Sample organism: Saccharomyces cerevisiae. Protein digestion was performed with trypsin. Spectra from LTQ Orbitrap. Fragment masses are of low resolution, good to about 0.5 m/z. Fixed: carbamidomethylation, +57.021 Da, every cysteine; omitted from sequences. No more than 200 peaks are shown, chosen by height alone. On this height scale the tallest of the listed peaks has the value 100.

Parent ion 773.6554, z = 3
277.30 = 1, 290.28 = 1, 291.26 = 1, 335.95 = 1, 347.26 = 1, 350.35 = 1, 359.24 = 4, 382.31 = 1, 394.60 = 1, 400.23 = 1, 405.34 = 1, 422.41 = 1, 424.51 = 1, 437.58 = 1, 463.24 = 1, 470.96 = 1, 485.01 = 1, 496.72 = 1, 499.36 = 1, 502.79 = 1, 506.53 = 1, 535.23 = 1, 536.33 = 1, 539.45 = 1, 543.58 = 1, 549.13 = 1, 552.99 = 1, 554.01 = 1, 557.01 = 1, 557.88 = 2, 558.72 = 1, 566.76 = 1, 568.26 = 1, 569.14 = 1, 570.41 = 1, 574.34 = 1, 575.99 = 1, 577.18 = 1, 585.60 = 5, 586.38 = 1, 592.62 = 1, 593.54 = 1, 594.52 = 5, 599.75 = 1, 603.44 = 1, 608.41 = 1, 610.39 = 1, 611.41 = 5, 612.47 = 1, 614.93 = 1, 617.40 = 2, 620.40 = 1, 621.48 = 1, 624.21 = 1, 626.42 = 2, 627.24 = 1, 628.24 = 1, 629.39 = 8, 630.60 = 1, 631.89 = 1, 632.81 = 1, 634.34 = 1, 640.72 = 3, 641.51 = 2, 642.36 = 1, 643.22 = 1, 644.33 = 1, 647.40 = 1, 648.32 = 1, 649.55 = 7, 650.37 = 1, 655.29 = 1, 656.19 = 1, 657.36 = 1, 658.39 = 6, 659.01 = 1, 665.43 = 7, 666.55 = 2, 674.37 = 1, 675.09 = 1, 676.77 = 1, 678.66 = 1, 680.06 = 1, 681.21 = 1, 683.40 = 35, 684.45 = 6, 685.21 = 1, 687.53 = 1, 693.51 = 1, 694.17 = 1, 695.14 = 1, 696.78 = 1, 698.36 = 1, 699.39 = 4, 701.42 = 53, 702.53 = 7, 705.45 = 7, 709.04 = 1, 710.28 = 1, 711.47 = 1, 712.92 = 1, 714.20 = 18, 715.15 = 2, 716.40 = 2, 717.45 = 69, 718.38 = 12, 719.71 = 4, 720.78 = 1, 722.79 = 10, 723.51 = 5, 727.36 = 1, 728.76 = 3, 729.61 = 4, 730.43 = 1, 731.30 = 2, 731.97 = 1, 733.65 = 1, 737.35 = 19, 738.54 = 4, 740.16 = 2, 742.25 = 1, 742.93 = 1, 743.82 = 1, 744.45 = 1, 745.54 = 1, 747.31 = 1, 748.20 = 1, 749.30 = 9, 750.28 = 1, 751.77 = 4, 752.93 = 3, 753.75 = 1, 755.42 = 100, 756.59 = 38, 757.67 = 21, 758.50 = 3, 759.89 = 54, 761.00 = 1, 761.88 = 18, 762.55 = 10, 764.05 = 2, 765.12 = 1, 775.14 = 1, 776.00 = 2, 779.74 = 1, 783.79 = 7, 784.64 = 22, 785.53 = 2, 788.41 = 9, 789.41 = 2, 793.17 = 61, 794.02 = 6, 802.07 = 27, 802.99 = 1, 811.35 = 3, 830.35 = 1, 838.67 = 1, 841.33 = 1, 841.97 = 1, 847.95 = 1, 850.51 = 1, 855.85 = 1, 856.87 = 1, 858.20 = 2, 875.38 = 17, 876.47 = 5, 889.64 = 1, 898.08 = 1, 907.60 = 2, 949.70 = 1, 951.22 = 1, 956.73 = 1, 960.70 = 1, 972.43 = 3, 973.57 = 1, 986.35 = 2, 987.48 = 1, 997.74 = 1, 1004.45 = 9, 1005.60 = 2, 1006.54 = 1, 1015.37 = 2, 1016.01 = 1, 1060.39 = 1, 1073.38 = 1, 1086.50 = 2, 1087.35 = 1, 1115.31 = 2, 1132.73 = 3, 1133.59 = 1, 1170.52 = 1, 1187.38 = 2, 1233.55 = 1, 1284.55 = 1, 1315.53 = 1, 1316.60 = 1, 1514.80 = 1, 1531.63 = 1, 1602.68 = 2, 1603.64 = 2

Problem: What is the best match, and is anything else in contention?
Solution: {"DFHNENTNNTQESAPNTDDR": "99%"}

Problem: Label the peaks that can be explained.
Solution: 717.45 -> y6 | 359.24 -> y6++ | 788.41 -> y7 | 875.38 -> y8 | 1004.45 -> y9 | 1132.73 -> y10 | 972.43 -> b8 | 1086.50 -> b9 | 1187.38 -> b10 | 594.52 -> b10++ | 658.39 -> b11++ | 722.79 -> b12++ | 1602.68 -> b14 | 802.07 -> b14++ | 907.60 -> b16++ | 699.39 -> y6-H2O | 557.88 -> y10-H2O++ | 665.43 -> y12-H2O++ | 793.17 -> b14-H2O++ | 714.20 -> b12-H2O++ or b12-NH3++ | 718.38 -> y6 M+1 | 789.41 -> y7 M+1 | 876.47 -> y8 M+1 | 973.57 -> b8 M+1 | 1005.60 -> y9 M+1 | 1087.35 -> b9 M+1 | 1133.59 -> y10 M+1 | 1603.64 -> b14 M+1

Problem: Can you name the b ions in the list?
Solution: b8, b9, b10, b11, b12, b14 and b16.